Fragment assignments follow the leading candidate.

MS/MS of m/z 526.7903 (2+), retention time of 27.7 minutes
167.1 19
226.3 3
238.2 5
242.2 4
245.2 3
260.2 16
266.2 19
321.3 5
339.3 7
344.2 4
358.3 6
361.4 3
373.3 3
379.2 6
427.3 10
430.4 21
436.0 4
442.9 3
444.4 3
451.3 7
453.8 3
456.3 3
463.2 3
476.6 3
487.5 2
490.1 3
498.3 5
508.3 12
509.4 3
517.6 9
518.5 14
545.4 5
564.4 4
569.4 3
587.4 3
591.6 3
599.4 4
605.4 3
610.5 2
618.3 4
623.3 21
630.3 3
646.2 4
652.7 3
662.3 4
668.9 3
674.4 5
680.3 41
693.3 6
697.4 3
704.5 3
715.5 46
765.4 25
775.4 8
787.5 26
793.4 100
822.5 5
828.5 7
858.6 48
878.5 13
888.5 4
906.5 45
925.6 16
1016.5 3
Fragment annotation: 793.4 (b7), 858.6 (y8), 906.5 (b8), 680.3 (b6), 787.5 (y7), 765.4 (a7), 623.3 (b5), 430.4 (y4), 266.2 (b2), 167.1 (a1), 260.2 (y2), 878.5 (a8), 508.3 (b4), 517.6 (prec-H2O++), 775.4 (b7-H2O), 379.2 (b3), 674.4 (y6), 545.4 (y5), 238.2 (a2), 888.5 (b8-H2O), 242.2 (y2-H2O), 662.3 (b6-H2O), 509.4 (b4 M+1), 361.4 (b3-H2O), 373.3 (y3)
Interpretation: H[Carbamidomethyl]ALEDGLLK (low, 45%) or [Carbamidomethyl]-HALEDGLLK (low, 40%)
Observed mass: 1051.566 Da

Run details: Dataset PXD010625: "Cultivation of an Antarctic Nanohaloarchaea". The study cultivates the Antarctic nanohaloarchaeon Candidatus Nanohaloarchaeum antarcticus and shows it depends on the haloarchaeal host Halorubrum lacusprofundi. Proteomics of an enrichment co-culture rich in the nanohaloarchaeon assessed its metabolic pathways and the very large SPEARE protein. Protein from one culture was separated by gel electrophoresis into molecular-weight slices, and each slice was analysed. Conditions of this sample: run type: fraction series; organism: Candidatus Nanohaloarchaeum antarcticus with Halorubrum lacusprofundi (enrichment co-culture); material: cells (whole cell protein extract); extract: SDS-PAGE gel slice, in-gel trypsin digest; fraction: gel slice 175-315 kDa. The digesting enzyme was trypsin. Spectrometer: Orbitrap Fusion Lumos. MS2 resolution: low (0.5 m/z tolerance).